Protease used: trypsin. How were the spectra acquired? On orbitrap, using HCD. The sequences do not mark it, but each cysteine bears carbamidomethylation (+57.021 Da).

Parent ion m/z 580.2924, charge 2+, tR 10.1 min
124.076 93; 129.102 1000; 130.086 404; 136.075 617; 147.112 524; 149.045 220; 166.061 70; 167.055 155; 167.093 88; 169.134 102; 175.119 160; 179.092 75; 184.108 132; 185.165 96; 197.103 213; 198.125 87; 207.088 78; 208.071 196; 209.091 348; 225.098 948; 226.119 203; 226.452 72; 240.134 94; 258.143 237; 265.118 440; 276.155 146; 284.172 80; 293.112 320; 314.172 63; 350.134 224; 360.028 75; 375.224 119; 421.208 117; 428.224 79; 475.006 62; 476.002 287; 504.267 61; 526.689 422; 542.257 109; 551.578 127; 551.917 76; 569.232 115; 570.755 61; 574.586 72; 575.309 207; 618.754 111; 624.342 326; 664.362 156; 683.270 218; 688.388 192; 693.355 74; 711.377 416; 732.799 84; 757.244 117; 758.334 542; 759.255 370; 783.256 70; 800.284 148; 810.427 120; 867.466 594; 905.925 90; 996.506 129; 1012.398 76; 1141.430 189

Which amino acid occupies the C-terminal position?
K, lysine.

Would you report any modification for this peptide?
No, nothing to report.

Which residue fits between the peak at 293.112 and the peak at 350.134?
The distance between the peaks is 57.022, which fits the residue mass of glycine (G), 57.021.

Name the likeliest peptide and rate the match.
1) YEGVSPVGSHK | 0.99

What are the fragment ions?
129.102 y1-H2O | 130.086 y1-NH3 | 136.075 Imm-Y | 147.112 y1 | 265.118 a2 | 284.172 y2 | 293.112 b2 | 350.134 b3 | 428.224 y4 | 624.342 y6 | 711.377 y7 | 867.466 y9 | 996.506 y10

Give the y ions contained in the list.
y1, y2, y4, y6, y7, y9 and y10.